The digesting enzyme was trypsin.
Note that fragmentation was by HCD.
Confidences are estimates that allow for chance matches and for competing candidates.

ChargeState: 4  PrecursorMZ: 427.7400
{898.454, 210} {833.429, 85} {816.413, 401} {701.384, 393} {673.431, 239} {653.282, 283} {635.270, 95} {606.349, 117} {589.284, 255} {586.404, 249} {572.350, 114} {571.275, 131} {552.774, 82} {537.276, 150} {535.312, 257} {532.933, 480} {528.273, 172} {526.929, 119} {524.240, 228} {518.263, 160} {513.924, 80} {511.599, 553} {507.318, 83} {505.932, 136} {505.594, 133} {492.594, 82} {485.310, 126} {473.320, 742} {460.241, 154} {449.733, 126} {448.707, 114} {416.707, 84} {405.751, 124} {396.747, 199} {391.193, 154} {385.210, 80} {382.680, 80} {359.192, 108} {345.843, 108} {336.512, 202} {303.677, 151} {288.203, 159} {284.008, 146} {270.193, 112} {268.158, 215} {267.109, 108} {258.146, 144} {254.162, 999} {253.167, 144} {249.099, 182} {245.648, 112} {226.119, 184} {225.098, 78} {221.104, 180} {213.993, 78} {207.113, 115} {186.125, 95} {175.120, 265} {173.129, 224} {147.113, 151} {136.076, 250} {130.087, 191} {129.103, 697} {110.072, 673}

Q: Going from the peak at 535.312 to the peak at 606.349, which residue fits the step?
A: Observed difference: 71.037. Matching residue: alanine (A). Residue mass: 71.037.

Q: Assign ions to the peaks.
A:
110.072,imm(H)
136.076,imm(Y)
175.120,y(1)
253.167,b(2)-NH3
258.146,internal SLG
268.158,b(4)^2
270.193,b(2)
288.203,y(2)
303.677,b(5)^2
345.843,b(8)^3
385.210,b(6)^2
396.747,y(7)-H2O^2
405.751,y(7)^2
449.733,b(7)^2
473.320,y(4)
507.318,a(4)
518.263,b(8)^2
535.312,b(4)
552.774,b(9)-H2O^2
586.404,y(5)
606.349,b(5)
673.431,y(6)
898.454,b(7)

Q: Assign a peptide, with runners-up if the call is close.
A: LRQHAYEHSLGKLR 0.99